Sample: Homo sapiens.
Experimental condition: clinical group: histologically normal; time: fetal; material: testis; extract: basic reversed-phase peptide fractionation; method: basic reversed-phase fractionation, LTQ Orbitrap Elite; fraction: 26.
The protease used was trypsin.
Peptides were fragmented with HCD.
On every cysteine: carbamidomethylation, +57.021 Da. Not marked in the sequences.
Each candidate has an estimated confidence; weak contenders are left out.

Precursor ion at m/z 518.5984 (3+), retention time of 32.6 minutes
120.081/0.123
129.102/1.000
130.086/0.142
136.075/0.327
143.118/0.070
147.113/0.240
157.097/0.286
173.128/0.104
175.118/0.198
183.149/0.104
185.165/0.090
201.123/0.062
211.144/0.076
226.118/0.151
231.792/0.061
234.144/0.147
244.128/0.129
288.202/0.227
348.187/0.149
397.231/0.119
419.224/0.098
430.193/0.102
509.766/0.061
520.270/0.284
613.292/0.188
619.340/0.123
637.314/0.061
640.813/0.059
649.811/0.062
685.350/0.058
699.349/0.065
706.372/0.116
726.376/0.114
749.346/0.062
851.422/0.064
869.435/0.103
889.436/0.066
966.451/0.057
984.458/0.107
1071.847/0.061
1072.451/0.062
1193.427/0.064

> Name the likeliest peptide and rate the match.
(+43.01)-IVADKDYSVTANSK (high)

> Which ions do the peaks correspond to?
129.102 (a1) | 130.086 (y1-NH3) | 136.075 (immonium Y) | 147.113 (y1) | 157.097 (b1) | 173.128 (int(VT-CO)) | 201.123 (int(VT)) | 234.144 (y2) | 244.128 (int(DK)) | 348.187 (y3) | 419.224 (y4) | 430.193 (int(ADKD)) | 520.270 (y5) | 619.340 (y6) | 640.813 (y12-H2O(2+)) | 649.811 (y12(2+)) | 685.350 (b6) | 699.349 (y13(2+)) | 706.372 (y7) | 851.422 (y8-H2O) | 869.435 (y8) | 966.451 (y9-H2O) | 984.458 (y9)

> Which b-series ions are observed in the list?
b1 and b6.

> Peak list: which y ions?
y1, y2, y3, y4, y5, y6, y7, y8, y9, y12 and y13.

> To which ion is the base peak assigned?
What appears at m/z 129.102 is a1, namely the first residue (I), charge 1+, minus CO.

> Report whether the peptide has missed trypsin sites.
Yes, 1: after K5.